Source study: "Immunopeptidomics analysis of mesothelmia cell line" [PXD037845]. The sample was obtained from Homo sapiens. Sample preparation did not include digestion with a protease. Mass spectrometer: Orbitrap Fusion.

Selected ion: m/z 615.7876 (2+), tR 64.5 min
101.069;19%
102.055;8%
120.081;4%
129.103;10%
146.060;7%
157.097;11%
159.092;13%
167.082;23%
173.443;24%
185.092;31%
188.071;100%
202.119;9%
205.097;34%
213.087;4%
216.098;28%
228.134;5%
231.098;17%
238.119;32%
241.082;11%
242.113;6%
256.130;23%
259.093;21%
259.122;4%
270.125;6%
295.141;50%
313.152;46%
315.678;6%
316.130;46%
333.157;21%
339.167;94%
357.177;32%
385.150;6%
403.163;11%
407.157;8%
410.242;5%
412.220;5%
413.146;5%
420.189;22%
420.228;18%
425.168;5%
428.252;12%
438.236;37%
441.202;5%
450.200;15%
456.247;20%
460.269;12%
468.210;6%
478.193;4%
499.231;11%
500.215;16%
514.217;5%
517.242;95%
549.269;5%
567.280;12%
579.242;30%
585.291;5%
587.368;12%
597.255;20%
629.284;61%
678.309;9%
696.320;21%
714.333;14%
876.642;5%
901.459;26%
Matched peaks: 205.10: y1 +W | 333.16: y2 +Q | 420.19: y3 +S | 517.24: y4 +P | 259.09: b2 +EE | 514.22: b5 +PSA | 714.33: b7 +TV | 316.13: y2-NH3 | 403.16: y3-NH3 | 499.23: y4-H2O | 500.22: y4-NH3 | 241.08: b2-H2O | 425.17: b4-H2O | 597.26: b6-H2O | 696.32: b7-H2O | 102.06: a1 | 231.10: a2 | 238.12: int(PSA-H2O) | 256.13: int(PSA) | 295.14: int(PSQ-H2O) | 313.15: int(PSQ) | 357.18: int(PSAT) | 412.22: int(VPSQ) | 456.25: int(PSATV) | 159.09: immonium W
Assignment: EEPSATVPSQW
Confidence: 0.99
PTMs: none; Molecular formula: C54H79N13O20; Calculated monoisotopic mass: 1229.5564 Da; Mass error: +3.4 ppm; Matched intensity: 47%; Backbone bonds with an ion: 6 of 10; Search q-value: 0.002; From protein: Activating transcription factor 7-interacting protein 1 (ATF7IP, Q6VMQ6); Taxon: Homo sapiens; Precursor neutral mass: 1229.561 Da